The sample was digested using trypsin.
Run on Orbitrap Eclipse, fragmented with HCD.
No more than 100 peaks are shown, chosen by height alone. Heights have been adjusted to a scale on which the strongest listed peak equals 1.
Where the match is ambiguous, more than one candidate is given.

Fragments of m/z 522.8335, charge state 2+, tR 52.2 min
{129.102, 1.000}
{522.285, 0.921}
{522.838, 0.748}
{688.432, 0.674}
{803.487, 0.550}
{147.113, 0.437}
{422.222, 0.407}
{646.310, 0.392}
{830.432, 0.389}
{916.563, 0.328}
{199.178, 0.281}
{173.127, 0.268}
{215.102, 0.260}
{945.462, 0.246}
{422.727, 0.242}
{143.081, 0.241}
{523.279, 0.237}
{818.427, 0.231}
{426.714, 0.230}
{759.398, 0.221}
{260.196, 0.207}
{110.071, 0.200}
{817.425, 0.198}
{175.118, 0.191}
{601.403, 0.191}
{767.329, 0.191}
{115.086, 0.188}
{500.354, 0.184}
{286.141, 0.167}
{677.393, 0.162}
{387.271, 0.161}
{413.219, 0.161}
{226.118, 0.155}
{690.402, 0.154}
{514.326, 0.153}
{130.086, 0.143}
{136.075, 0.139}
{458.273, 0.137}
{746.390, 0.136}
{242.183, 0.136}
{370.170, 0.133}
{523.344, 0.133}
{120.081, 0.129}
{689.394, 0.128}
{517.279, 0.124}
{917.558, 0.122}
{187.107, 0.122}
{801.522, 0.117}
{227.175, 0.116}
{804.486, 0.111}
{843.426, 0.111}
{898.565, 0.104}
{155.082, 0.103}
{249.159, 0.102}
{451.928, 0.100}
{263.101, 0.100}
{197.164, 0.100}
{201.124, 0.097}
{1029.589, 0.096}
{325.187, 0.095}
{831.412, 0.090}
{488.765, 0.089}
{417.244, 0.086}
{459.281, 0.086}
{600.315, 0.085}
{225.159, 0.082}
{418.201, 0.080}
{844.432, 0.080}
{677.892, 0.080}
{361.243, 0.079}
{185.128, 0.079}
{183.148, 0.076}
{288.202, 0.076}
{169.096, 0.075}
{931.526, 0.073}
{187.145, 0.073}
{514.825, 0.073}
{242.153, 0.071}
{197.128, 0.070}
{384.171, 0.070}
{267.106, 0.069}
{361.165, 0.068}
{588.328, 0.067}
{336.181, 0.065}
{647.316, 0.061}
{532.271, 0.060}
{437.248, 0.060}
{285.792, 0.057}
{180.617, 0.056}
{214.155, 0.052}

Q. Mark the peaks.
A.
  147.113 y(1) +K
  260.196 y(2) +L
  361.243 y(3) +T
  690.402 y(6) +TEV
  803.487 y(7) +L
  916.563 y(8) +L
  242.183 b(2) +KL
  898.565 b(8)
  129.102 y(1)-18
  130.086 y(1)-17
  225.159 b(2)-17
  514.326 prec-17^2
  522.838 prec^2
  514.825 prec-17^2 13C
  523.344 prec^2 13C
  804.486 y(7) 13C
  917.558 y(8) 13C

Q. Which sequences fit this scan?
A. KLLTEVTLK 0.99
Likely also present: VDALNDEIR/2 at m/z 522.77, with y(1) 175.118, b(2) 215.102, b(3) 286.141, y(2) 288.202, y(3) 417.244, y(4) 532.271, y(5) 646.310, y(6) 759.398, y(7) 830.432, y(8) 945.462